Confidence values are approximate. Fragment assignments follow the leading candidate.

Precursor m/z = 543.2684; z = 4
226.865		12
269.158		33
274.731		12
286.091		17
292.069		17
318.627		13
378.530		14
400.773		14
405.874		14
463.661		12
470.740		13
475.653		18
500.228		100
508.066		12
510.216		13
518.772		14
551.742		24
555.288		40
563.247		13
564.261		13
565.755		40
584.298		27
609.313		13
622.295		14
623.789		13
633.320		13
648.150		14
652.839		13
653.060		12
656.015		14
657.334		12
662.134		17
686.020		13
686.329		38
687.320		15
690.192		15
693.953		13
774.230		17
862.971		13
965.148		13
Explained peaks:
269.158 → y2
500.228 → b8++
555.288 → y5
565.755 → b9++
622.295 → b10++
686.329 → y6
Peptide matches:
1. MIFHAFHDMIQLMNTAHL (90%)
Calculated monoisotopic mass: 2169.0322 Da
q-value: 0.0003
Protein: Peroxisomal carnitine O-octanoyltransferase (Crot, Q9DC50)
Protein's organism: Mus musculus
Residues the ladder does not order: M1-D8, Q11-L12, N14-A16, H17-L18

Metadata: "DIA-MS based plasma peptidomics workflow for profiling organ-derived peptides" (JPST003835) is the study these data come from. The sample comes from Mus musculus. Experimental condition: material: kidney; extract: endogenous peptide extract. The spectra come from peptides that were not subjected to protease digestion. The peptides were measured on timsTOF HT.